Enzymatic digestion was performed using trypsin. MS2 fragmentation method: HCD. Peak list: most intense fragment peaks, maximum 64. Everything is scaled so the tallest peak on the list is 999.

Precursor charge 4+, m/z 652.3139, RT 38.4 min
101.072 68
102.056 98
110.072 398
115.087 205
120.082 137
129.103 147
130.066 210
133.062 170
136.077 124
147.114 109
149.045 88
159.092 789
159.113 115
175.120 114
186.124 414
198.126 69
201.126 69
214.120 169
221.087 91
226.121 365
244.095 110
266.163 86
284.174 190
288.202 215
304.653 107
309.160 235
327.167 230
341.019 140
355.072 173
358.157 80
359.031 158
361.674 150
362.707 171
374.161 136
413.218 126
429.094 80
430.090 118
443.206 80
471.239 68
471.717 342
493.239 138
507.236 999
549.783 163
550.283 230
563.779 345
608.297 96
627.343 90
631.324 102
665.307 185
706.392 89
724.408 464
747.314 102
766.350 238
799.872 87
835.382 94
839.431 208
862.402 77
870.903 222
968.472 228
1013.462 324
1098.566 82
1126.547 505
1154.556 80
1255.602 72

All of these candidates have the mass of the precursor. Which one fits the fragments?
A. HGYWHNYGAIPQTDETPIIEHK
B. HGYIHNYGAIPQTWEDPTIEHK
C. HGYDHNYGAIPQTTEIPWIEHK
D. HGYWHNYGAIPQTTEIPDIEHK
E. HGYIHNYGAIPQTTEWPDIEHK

B
In terms of matched b and y ions, the counts are 5 for A, 21 for B, 4 for C, 5 for D and 16 for E.

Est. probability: 0.90
Ion assignments: [(507.236, "b9^2"), (159.092, "Imm-W"), (1126.547, "b10"), (724.408, "y6"), (110.072, "Imm-H"), (226.121, "internal PQ"), (563.779, "b10^2"), (471.717, "b8^2"), (1013.462, "b9"), (309.160, "internal PQT-H2O"), (327.167, "internal PQT"), (968.472, "y8"), (839.431, "y7"), (284.174, "y2"), (362.707, "y6^2"), (361.674, "b6^2"), (129.103, "y1-H2O"), (413.218, "y3"), (136.077, "Imm-Y"), (147.114, "y1"), (304.653, "b5^2"), (102.056, "Imm-E"), (608.297, "b5"), (627.343, "y5"), (706.392, "y6-H2O"), (266.163, "y2-H2O"), (443.206, "b7^2"), (1154.556, "y9"), (358.157, "b3"), (1255.602, "y10"), (198.126, "internal PQ-CO"), (101.072, "Imm-Q"), (471.239, "b4")]